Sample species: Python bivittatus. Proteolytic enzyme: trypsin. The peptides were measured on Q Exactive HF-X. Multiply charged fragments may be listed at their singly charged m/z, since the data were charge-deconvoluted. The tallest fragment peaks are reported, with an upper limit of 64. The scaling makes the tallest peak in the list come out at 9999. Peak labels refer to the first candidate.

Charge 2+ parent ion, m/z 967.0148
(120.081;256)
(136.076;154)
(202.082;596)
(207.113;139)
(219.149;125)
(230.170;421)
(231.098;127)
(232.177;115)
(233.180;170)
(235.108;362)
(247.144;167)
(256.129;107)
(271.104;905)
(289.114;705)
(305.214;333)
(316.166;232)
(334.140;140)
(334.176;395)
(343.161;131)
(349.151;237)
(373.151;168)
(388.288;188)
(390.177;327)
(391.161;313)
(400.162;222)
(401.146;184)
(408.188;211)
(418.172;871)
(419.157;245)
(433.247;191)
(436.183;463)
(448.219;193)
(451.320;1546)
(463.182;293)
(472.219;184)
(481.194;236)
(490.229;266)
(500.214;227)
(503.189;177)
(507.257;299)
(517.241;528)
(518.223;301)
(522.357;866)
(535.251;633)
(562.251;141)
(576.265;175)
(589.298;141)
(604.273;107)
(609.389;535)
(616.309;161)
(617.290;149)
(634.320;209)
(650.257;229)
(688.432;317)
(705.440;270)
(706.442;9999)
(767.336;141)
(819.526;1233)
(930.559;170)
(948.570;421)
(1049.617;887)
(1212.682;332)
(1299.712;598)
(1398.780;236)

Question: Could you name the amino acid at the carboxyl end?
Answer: Lysine (K)

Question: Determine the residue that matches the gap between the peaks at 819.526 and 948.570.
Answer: Spacing 129.044 -> glutamate (E), residue mass 129.043.

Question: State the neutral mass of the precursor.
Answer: Using (m/z − 1.00728) × 2, the mass is 1932.015 Da.

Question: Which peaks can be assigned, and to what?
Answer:
120.081  F immonium
136.076  Y immonium
202.082  b2
207.113  int SF-CO
219.149  int FV-CO
231.098  int TE
235.108  int SF
247.144  int FV
256.129  int PSA
271.104  b3-H2O
289.114  b3
305.214  cleaved tag
316.166  int SFV-H2O
334.176  int SFV
349.151  int NSF
408.188  a4
418.172  b4-H2O
419.157  b4-NH3
433.247  int SFVV
436.183  b4
448.219  int NSFV
451.320  y1
481.194  int SYTE
507.257  a5
517.241  b5-H2O
518.223  b5-NH3
522.357  y2
535.251  b5
609.389  y3
616.309  b6-H2O
617.290  b6-NH3
634.320  b6
688.432  y4-H2O
706.442  y4
819.526  y5
930.559  y6-H2O
948.570  y6
1049.617  y7
1212.682  y8
1299.712  y9
1398.780  y10

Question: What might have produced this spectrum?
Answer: SNSFVVSYTEIPSAK(+304.21)
Confidence: confident, 99%
Also possible: none

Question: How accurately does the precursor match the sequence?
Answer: From the calculated m/z, 967.0155, an error of -0.8 ppm follows.

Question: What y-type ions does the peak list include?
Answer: y1, y2, y3, y4, y5, y6, y7, y8, y9 and y10.